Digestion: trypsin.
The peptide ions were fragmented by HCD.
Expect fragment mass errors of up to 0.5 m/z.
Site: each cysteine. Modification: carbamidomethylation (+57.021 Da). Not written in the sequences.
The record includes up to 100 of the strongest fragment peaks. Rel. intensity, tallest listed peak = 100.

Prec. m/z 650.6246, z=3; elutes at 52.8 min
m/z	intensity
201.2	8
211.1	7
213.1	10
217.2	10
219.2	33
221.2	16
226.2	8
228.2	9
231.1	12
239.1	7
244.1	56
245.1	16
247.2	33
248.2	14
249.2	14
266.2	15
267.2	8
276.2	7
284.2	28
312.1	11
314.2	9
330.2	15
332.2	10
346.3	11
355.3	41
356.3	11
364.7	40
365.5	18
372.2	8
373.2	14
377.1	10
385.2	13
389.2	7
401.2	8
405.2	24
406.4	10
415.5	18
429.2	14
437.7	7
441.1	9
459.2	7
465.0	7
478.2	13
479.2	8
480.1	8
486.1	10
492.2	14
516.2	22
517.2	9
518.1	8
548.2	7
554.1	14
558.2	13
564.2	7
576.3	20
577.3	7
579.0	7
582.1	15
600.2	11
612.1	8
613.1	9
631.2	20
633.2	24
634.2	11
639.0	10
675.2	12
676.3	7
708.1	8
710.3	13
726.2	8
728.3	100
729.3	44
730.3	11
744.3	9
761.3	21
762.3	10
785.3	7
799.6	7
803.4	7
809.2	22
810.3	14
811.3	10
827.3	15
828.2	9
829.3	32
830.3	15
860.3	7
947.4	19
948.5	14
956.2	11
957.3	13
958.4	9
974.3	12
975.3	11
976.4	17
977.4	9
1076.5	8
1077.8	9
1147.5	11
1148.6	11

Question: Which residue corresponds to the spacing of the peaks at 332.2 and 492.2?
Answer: Here the gap is 160.0, a match for cysteine (C) with carbamidomethylation with its residue mass of 160.0.

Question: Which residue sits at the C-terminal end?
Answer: Lysine [K].

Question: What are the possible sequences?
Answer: SPFCSFTFFTPDMTHK
Match confidence: 0.99

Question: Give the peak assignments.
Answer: 728.3: y6, 729.3: y6 M+1, 364.7: y6(2+), 829.3: y7, 284.2: y2, 516.2: y4, 631.2: y5, 976.4: y8, 830.3: y7 M+1, 827.3: b7, 492.2: b4, 385.2: y3, 710.3: y6-H2O, 974.3: b8, 332.2: b3, 977.4: y8 M+1, 828.2: b7 M+1, 517.2: y4 M+1, 726.2: b6

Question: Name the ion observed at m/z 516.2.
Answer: It is y4 at m/z 516.2: the last 4 residues (MTHK), charge 1+.

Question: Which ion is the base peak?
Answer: Ion: y6. m/z: 728.3. Corresponds to the last 6 residues (PDMTHK), charge 1+.

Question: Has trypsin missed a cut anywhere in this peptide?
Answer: Missed sites: 0.